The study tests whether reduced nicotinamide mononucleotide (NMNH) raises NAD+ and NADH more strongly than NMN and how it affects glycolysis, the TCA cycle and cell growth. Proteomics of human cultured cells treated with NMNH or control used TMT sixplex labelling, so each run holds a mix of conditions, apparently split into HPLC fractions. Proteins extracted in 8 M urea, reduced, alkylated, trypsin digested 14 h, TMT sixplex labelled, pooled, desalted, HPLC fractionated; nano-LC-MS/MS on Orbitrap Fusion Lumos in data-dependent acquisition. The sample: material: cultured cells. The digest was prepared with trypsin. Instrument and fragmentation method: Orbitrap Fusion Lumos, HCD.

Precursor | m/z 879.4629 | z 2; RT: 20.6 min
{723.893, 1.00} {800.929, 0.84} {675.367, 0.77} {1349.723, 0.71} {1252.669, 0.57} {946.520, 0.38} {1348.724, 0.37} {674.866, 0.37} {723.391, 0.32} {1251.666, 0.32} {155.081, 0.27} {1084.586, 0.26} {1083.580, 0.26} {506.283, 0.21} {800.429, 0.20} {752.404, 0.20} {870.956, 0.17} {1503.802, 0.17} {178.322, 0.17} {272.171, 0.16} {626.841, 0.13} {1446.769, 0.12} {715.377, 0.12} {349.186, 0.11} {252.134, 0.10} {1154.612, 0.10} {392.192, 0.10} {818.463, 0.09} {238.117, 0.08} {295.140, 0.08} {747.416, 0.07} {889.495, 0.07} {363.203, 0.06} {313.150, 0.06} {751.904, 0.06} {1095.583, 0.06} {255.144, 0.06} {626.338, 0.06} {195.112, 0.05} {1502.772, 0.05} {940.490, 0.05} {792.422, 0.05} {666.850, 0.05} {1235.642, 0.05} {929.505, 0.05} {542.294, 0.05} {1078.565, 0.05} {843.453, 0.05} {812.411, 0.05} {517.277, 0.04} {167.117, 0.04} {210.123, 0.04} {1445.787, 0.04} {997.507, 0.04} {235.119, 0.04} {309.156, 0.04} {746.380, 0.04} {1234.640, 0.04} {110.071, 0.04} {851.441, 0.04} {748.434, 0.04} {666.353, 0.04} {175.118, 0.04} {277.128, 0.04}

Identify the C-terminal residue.
Arginine, i.e. R.

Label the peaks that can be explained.
y1+ 175.12
y2+ 272.17
y4+ 506.28
y6+ 747.42
y7+ 818.46
y8+ 889.50
y9+ 946.52
y10+ 1083.58
y10++ 542.29
y11+ 1154.61
y12+ 1251.67
y12++ 626.34
y13+ 1348.72
y13++ 674.87
y14+ 1445.79
y14++ 723.39
y15++ 751.90
y16++ 800.43
b4+ 313.15
b9+ 812.41
y2-NH3+ 255.14
y9-NH3+ 929.51
b3-H2O+ 238.12
b4-H2O+ 295.14
b5-H2O+ 392.19
b14-H2O+ 1234.64
b15-H2O++ 666.35
parent-NH3++ 870.96
int(PG) 155.08
int(PP-CO) 167.12
int(PP) 195.11
int(PH) 235.12
int(PGP) 252.13
int(PGPP) 349.19
int(PPPA) 363.20
int(PGPPPA) 517.28
H immonium 110.07
b15-H2O++ iso1 666.85
y10+ iso1 1084.59
b14-H2O+ iso1 1235.64

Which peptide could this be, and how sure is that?
GTPGPPPAHGAALQPHPR
Probability: 99%